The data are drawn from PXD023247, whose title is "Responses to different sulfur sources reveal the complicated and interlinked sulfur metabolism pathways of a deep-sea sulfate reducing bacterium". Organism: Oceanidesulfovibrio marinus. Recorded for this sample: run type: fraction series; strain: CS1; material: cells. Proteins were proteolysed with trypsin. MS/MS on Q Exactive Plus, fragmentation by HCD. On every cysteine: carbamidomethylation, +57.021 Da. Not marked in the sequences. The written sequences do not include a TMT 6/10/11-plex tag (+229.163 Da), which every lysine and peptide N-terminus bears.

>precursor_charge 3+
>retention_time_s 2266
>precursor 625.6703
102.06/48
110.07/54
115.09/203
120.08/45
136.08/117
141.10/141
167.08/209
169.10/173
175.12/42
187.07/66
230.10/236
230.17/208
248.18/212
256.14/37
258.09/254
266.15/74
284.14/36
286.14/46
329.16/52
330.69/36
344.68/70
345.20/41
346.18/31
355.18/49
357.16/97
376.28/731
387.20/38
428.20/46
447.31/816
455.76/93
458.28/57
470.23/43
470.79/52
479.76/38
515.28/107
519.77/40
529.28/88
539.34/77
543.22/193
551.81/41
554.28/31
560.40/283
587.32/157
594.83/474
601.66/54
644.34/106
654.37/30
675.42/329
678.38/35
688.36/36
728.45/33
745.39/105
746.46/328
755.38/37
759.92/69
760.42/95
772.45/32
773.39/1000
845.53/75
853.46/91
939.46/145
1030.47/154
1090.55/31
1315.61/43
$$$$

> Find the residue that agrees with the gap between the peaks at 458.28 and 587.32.
Delta = 129.04; match: glutamate (E) (residue mass 129.04).

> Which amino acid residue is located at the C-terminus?
K (lysine).

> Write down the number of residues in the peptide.
Residue count: 13.

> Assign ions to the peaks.
Imm-E (102.06) | internal EG (187.07) | internal PC-CO (230.10) | tag ion (230.17) | internal PC (258.09) | internal VAD (286.14) | b1 (345.20) | internal PCV (357.16) | y1 (376.28) | internal PCVA (428.20) | y2 (447.31) | b2 (458.28) | internal PCVAD (543.22) | y8++ (551.81) | y3 (560.40) | b3 (587.32) | b4 (644.34) | y4 (675.42) | y5-H2O (728.45) | a5 (745.39) | y5 (746.46) | b5-H2O (755.38) | b5 (773.39) | y6 (845.53) | b7 (1030.47) | b10 (1315.61)

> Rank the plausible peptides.
DIEGEPCVADLAK
P(correct): 99%

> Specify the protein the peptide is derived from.
DNA translocase FtsK (E8L03_03770, A0ABX6NES4), residues 540 to 552; it is shared, with other genes numbering 1.

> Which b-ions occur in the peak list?
b1, b2, b3, b4, b5, b7 and b10.